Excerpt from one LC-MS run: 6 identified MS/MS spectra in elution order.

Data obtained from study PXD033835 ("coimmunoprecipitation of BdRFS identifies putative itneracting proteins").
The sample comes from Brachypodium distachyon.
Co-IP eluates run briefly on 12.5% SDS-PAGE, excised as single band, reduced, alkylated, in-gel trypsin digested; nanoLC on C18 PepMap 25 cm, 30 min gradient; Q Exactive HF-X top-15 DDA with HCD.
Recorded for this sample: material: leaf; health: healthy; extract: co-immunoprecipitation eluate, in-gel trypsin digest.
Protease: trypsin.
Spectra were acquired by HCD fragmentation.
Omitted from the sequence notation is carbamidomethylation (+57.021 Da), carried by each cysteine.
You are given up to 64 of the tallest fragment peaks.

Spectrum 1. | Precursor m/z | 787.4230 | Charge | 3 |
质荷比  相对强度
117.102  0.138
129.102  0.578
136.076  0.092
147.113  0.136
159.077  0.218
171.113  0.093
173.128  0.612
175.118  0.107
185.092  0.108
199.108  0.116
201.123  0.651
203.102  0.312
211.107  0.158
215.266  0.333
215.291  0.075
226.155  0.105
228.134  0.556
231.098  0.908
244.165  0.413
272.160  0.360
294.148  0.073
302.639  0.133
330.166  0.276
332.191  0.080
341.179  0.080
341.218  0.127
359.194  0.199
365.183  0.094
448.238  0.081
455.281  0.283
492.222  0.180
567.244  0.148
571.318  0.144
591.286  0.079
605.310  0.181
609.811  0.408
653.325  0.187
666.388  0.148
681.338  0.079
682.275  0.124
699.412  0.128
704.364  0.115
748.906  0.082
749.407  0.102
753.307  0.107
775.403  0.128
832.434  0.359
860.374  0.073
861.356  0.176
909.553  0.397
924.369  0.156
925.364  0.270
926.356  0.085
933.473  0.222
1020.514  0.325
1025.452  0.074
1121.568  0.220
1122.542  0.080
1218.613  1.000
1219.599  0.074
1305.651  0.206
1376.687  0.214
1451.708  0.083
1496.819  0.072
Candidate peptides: {"TEVYDKKPDVFEPLKAGQAPK": "fairly confident, 90%"}
PTMs: none; Bonds covered: 8 of 20
Peak labels: y1-H2O+ at 129.102, immonium Y at 136.076, y1+ at 147.113, a2+ at 203.102, y2-H2O+ at 226.155, b2+ at 231.098, y2+ at 244.165, b3+ at 330.166, y9++ at 455.281, y6+ at 571.318, b11-NH3++ at 653.325, y7+ at 699.412, y14++ at 748.906, y14++ isotope at 749.407, y9+ at 909.553, b12+ at 1451.708, y14+ at 1496.819

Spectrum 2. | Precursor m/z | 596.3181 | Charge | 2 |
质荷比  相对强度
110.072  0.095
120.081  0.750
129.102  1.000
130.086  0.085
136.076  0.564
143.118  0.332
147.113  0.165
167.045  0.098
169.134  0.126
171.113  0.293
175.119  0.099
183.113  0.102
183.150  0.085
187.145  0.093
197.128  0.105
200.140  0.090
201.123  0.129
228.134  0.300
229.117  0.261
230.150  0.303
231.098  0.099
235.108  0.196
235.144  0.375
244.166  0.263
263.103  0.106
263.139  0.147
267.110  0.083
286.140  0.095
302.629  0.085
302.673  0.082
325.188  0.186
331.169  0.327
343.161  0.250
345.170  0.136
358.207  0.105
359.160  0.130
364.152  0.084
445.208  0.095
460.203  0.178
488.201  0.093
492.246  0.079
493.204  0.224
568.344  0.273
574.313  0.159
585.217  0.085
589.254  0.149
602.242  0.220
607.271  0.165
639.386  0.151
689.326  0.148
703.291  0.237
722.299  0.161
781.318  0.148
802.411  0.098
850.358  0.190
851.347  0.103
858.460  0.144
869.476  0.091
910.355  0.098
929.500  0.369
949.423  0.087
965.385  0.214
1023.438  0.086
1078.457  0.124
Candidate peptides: {"VYAGNLGWGVR": "fairly confident, 90%"}
PTMs: none; Bonds covered: 4 of 10
Peak labels: immonium Y at 136.076, y1+ at 175.119, a2+ at 235.144, b2+ at 263.139, y5+ at 574.313, y8+ at 858.460, y9+ at 929.500

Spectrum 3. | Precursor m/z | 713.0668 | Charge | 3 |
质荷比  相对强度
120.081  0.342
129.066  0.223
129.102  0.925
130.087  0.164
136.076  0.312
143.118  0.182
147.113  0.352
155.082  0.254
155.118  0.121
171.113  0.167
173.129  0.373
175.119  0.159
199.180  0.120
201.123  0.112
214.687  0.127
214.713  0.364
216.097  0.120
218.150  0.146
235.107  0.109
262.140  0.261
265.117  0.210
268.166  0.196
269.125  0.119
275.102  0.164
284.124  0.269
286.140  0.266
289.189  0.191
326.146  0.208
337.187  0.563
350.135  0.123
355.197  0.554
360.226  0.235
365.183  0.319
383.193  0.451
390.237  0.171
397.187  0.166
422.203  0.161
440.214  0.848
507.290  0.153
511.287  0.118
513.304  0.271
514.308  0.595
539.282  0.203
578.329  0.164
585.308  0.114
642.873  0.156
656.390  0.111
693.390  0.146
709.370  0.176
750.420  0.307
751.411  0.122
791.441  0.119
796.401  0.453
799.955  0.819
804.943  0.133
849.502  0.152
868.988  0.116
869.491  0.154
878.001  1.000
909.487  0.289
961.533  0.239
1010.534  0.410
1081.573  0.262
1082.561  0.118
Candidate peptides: {"(pyro)-QATVGVVNTPRPGLFNLKDK": "confident, 99%"}
PTMs: cyclisation to pyroglutamate on the N-terminus; Bonds covered: 9 of 19
Peak labels: immonium F at 120.081, y1-H2O+ at 129.102, y1-NH3+ at 130.087, int. GL-CO at 143.118, y1+ at 147.113, a2+ at 155.082, int. GL at 171.113, int. TV-CO at 173.129, int. TV at 201.123, int. NT at 216.097, y2+ at 262.140, int. PGL at 268.166, b3+ at 284.124, a4+ at 355.197, b4-H2O+ at 365.183, b4+ at 383.193, y3+ at 390.237, b5-H2O+ at 422.203, b5+ at 440.214, y9-H2O++ at 507.290, a6+ at 511.287, b6+ at 539.282, y11++ at 642.873, y13++ at 750.420, y14-NH3++ at 791.441, y14++ at 799.955, y16-H2O++ at 868.988, y16-NH3++ at 869.491, y16++ at 878.001
Apparently also in the isolation window: AGAGSATLSMAFAAAK [z=2] - b2+ at 129.066, y2+ at 218.150, y3+ at 289.189, y4+ at 360.226, y6+ at 578.329, y7+ at 709.370, y8+ at 796.401, y9+ at 909.487, y10+ at 1010.534, y11+ at 1081.573

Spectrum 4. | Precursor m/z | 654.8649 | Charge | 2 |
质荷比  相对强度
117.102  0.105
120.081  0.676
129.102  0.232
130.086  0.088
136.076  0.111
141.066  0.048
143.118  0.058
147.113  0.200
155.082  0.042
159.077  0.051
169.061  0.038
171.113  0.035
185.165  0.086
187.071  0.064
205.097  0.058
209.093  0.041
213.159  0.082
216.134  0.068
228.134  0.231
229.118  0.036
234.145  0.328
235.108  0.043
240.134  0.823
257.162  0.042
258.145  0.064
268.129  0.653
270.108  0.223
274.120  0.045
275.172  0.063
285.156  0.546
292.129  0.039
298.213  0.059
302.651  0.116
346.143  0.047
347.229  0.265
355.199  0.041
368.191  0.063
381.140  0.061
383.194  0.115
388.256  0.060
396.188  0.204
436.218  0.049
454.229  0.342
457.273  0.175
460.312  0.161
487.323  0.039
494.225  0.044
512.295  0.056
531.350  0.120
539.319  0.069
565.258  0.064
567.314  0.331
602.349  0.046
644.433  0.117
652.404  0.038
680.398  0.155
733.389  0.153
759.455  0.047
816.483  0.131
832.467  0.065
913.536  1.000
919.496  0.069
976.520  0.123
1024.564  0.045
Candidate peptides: {"(pyro)-QGVQPGDLAIISK": "confident, 99%"}
PTMs: cyclisation to pyroglutamate on the N-terminus; Bonds covered: 11 of 12
Peak labels: y1-H2O+ at 129.102, y1-NH3+ at 130.086, a2+ at 141.066, y1+ at 147.113, int. PG at 155.082, b2+ at 169.061, y2-H2O+ at 216.134, int. VQ at 228.134, int. DL at 229.118, y2+ at 234.145, a3+ at 240.134, b3+ at 268.129, int. PGD at 270.108, int. GVQ at 285.156, int. LAI at 298.213, y3+ at 347.229, a4+ at 368.191, int. PGDL at 383.194, b4+ at 396.188, int. PGDLA at 454.229, y9++ at 457.273, y4+ at 460.312, y10-H2O++ at 512.295, y5+ at 531.350, int. PGDLAI at 567.314, y6+ at 644.433, y7+ at 759.455, y8+ at 816.483, y9+ at 913.536, y10-NH3+ at 1024.564

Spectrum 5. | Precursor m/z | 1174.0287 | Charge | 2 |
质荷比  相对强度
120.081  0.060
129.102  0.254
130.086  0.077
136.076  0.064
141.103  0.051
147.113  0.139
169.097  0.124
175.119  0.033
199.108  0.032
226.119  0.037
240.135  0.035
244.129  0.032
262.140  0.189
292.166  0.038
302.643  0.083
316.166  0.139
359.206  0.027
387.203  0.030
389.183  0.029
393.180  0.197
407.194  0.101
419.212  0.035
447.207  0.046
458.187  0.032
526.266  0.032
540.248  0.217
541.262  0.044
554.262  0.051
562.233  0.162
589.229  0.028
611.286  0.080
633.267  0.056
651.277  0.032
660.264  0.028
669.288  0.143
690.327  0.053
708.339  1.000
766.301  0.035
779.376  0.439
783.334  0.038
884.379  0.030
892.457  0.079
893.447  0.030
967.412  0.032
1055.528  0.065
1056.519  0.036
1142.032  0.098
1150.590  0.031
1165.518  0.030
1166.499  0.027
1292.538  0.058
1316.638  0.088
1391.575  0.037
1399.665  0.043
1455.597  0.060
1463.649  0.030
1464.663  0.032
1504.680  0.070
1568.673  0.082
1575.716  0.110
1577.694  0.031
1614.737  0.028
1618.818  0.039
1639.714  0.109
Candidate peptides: {"KYDFDNTM(ox)GGFYIAPAFMDK": "confident, 99%"}
PTMs: oxidation on M8; Bonds covered: 16 of 19
Peak labels: immonium F at 120.081, y1-H2O+ at 129.102, y1-NH3+ at 130.086, immonium Y at 136.076, int. AP-CO at 141.103, y1+ at 147.113, int. AP at 169.097, int. APA at 240.135, y2-H2O+ at 244.129, y2+ at 262.140, b2+ at 292.166, int. PAF at 316.166, int. APAF at 387.203, b3-H2O+ at 389.183, y3+ at 393.180, b3+ at 407.194, int. PAFM at 447.207, a4+ at 526.266, y4+ at 540.248, b4+ at 554.262, int. PAFMD at 562.233, y5+ at 611.286, b5-H2O+ at 651.277, b5+ at 669.288, y6-H2O+ at 690.327, y6+ at 708.339, b6-NH3+ at 766.301, y7+ at 779.376, b6+ at 783.334, b7+ at 884.379, y8+ at 892.457, b8-CH4SO+ at 967.412, y9+ at 1055.528, prec-CH4SO++ at 1142.032, prec-NH3++ at 1165.518, b11+ at 1292.538, y12+ at 1316.638, y13-CH4SO+ at 1399.665, b12+ at 1455.597, b13-CH4SO+ at 1504.680, b13+ at 1568.673, b14-CH4SO+ at 1575.716, b14+ at 1639.714

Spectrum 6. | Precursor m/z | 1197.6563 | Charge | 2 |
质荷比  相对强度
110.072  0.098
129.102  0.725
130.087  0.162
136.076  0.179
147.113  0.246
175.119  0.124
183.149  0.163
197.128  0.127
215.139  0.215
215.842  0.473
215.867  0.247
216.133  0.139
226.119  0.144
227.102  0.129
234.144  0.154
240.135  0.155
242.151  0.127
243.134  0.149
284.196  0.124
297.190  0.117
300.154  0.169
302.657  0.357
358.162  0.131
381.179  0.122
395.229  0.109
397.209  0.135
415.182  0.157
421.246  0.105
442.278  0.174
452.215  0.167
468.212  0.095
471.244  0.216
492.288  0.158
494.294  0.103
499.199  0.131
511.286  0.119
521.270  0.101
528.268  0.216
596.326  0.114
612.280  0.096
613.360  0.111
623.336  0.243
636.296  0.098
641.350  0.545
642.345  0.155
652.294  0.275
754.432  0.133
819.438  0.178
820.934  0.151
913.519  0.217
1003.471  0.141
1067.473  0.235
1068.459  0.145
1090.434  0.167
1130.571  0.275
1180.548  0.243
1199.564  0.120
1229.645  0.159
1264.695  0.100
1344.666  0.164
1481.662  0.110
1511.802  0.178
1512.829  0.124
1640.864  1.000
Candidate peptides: {"LLDELGIPAKDVPVDEFTPLGR": "fairly confident, 90%"}
PTMs: none; Bonds covered: 9 of 21
Peak labels: y1+ at 175.119, int. LGI at 284.196, int. PAK at 297.190, int. ELG at 300.154, int. LDE at 358.162, int. DELG at 415.182, y4+ at 442.278, b4+ at 471.244, int. PAKDV at 511.286, b6-H2O+ at 623.336, b6+ at 641.350, b7+ at 754.432, y7+ at 819.438, y15++ at 820.934, y10+ at 1130.571, y11+ at 1229.645, b12+ at 1264.695, y12+ at 1344.666, y15+ at 1640.864